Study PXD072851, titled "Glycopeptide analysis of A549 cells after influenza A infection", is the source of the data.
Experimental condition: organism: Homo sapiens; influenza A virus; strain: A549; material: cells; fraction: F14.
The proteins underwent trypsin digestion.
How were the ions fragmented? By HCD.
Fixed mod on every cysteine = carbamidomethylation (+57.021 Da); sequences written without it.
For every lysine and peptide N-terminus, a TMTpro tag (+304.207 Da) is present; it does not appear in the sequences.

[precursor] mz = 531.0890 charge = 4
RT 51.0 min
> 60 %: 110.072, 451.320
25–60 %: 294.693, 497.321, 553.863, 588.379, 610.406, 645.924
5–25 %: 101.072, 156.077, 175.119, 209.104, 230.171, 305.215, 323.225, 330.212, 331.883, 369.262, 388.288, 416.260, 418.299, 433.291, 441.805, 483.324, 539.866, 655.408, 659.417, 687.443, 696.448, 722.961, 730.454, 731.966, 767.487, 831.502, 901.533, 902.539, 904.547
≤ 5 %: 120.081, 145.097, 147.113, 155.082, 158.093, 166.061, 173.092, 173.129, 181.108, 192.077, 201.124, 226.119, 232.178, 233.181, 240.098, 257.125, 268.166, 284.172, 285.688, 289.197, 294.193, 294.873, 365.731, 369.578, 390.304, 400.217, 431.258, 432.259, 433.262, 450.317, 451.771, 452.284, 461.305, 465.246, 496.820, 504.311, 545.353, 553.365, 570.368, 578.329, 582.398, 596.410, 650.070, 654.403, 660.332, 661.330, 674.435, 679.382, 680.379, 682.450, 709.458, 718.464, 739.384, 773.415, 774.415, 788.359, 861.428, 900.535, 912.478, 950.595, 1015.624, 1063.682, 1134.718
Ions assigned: 451.320 = y1 +K | 588.379 = y2 +H | 294.693 = y2^2 | 659.417 = y3 +A | 330.212 = y3^2 | 730.454 = y4 +A | 365.731 = y4^2 | 831.502 = y5 +T | 902.539 = y6 +A | 451.771 = y6^2 | 1015.624 = y7 +L | 369.262 = b1^2 +K | 433.291 = b2^2 +Q | 497.321 = b3^2 +Q | 553.863 = b4^2 +L | 610.406 = b5^2 +L | 645.924 = b6^2 +A | 696.448 = b7^2 +T | 731.966 = b8^2 +A | 767.487 = b9^2 +A | 570.368 = y2-H2O | 545.353 = b4-NH3^2 | 687.443 = b7-H2O^2 | 722.961 = b8-H2O^2 | 145.097 = int AT-CO | 155.082 = int AT-H2O | 173.092 = int AT | 181.108 = int AH-CO | 209.104 = int AH | 257.125 = int QQ | 101.072 = Q immonium | 110.072 = H immonium | 305.215 = cleaved tag
Possible peptides:
1. KQQLLATAAHK, probability 99%
Chemical formula: C77[13C]21H168N20[15N]6O24
Error: +0.8 ppm
Matched intensity: 70%
Bonds covered: 10 of 10
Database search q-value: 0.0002
Protein match: ATP-dependent DNA helicase Q5 (RECQL5, O94762)
Order not shown by the fragments: none